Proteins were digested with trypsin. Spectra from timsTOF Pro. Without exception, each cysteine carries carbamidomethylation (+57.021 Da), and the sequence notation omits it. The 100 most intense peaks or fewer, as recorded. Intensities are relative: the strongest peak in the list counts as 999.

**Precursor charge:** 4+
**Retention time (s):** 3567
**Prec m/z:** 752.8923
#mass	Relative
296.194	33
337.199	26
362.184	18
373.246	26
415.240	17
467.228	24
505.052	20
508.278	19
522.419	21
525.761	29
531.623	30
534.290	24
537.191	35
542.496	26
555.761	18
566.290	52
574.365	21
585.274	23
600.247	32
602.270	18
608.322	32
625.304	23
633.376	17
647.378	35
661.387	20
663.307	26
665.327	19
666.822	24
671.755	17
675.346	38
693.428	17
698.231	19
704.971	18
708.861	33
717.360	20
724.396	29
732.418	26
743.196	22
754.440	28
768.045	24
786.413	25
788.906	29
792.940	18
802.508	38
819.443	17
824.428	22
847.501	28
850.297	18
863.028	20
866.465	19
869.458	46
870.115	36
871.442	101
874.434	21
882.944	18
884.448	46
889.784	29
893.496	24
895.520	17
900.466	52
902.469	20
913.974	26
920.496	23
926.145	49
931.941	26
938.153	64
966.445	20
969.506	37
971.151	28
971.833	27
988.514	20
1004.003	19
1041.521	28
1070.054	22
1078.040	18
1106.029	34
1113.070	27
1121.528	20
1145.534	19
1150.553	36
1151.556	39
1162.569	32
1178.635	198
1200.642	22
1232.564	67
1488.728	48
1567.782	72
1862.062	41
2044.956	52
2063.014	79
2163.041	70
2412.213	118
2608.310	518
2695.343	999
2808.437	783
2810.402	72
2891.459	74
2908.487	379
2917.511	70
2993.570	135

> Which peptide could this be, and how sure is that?
VTLSPVLHVNADDAEAVVHAVSFALDYR
Chance of being right: 99%

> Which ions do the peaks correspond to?
566.290 -> y4 | 871.442 -> y7 +SFA | 1041.521 -> y9 +AV | 724.396 -> y13^2 | 788.906 -> y14^2 +E | 824.428 -> y15^2 +A | 2063.014 -> y19 | 2412.213 -> y22 +LHV | 2608.310 -> y24 +PV | 870.115 -> y24^3 | 2695.343 -> y25 +S | 2808.437 -> y26 +L | 847.501 -> b8 | 866.465 -> b17^2 | 1113.070 -> b22^2 | 966.445 -> y18-NH3^2 | 2044.956 -> y19-H2O | 2891.459 -> y27-H2O | 296.194 -> b3-H2O

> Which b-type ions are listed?
b8, b17 and b22.

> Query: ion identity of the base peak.
The signal at m/z 2695.343 corresponds to y25, namely the last 25 residues (SPVLHVNADDAEAVVHAVSFALDYR), charge 1+.